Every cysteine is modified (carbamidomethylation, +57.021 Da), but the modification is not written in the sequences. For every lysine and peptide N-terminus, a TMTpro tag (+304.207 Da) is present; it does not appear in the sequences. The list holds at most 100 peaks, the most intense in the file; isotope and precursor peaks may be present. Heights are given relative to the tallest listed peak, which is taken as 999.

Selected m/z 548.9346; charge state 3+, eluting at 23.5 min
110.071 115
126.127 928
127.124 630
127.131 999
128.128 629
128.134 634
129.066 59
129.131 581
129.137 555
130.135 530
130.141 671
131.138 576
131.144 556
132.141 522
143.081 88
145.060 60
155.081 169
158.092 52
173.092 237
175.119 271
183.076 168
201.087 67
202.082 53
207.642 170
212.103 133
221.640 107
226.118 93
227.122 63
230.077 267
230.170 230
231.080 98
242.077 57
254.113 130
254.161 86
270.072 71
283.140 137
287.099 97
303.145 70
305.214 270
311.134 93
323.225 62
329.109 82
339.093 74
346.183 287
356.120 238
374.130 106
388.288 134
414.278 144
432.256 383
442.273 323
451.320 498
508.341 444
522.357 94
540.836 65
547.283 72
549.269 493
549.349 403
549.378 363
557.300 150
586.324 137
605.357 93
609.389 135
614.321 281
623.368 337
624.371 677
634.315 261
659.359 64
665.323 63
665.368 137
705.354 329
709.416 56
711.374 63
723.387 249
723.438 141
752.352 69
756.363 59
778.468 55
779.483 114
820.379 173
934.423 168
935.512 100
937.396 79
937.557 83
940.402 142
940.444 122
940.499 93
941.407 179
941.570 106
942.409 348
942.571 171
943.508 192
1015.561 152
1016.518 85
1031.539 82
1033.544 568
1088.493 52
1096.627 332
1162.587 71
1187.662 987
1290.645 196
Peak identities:
m/z 175.119: y1 +R
m/z 432.256: y4 +GTV
m/z 547.283: y5 +D
m/z 634.315: y6 +S
m/z 705.354: y7 +A
m/z 820.379: y8 +D
m/z 934.423: y9 +N
m/z 1088.493: y11 +GP
m/z 442.273: b1 +H
m/z 221.640: b1 2+
m/z 557.300: b2 +N(deam)
m/z 614.321: b3 +G
m/z 711.374: b4 +P
m/z 940.444: b6 +ND
m/z 158.092: y1-NH3
m/z 414.278: a1
m/z 586.324: a3
m/z 110.071: Imm-H
m/z 305.214: intact tag
m/z 126.127: reporter ion
m/z 127.124: reporter ion
m/z 127.131: reporter ion
m/z 128.128: reporter ion
m/z 128.134: reporter ion
m/z 129.131: reporter ion
m/z 129.137: reporter ion
m/z 130.135: reporter ion
m/z 130.141: reporter ion
m/z 131.138: reporter ion
m/z 131.144: reporter ion
m/z 132.141: reporter ion
What it could be:
- HN(deam)GPNDASDGTVR - 0.99
PTMs: deamidation on N2
Molecular formula: C60[13C]7H106N20[15N]2O26
Calculated mass: 1643.7824 Da
Precursor error: -0.3 ppm
Intensity explained: 48%
From protein: Heterogeneous nuclear ribonucleoprotein H3 (Hnrnph3, D3Z3N4)
Position in protein: 7-19
Taxon: Mus musculus
Observed mass: 1643.782 Da
Order taken from the database: G10-V12

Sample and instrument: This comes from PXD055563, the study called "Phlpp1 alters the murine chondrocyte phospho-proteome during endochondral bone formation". The biological material was derived from Mus musculus. The proteins underwent trypsin digestion. Measurements were performed with Orbitrap Fusion Lumos as the instrument.